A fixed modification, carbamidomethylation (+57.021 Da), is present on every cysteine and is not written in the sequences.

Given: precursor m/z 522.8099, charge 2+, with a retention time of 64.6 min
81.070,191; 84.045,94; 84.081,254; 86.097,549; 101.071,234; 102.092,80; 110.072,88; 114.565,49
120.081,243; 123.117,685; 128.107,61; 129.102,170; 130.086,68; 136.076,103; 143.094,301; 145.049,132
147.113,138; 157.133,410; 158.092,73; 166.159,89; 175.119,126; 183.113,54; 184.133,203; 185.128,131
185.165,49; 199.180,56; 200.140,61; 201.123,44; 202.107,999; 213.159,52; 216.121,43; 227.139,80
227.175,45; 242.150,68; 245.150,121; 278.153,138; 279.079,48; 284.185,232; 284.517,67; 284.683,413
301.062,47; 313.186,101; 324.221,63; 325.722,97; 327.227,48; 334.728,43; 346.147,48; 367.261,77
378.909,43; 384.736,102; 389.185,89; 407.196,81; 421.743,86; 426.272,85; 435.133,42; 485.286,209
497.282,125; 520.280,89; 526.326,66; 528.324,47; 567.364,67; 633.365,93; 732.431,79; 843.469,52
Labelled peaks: 147.113 y1 +K | 278.153 y2 +M | 407.196 y3 +E | 520.280 y4 +I | 633.365 y5 +L | 732.431 y6 +V | 185.128 b2 +AL | 313.186 b3 +Q | 129.102 y1-H2O | 130.086 y1-NH3 | 389.185 y3-H2O | 843.469 y7-NH3 | 421.743 y7-H2O 2+ | 157.133 a2 | 84.045 imm(E-H2O) | 84.081 imm(K-NH3) | 86.097 imm(L/I) | 101.071 imm(Q)
Best match: ALQVLIEMK
Estimated confidence: 0.99
Lower-ranked matches: none
PTMs: none
Mass error: +0.3 ppm
Bonds covered: 7 of 8
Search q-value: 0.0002
Protein: Pentatricopeptide repeat-containing protein 2, mitochondrial (Ptcd2, Q8R3K3)
Taxon: Mus musculus
Measured neutral mass: 1043.605 Da
Stretches of unproven order: A1-L2

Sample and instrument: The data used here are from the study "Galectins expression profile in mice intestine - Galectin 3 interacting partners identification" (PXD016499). In terms of species, the sample is from Mus musculus. Digestion protease: trypsin. Fragment ions were generated by HCD.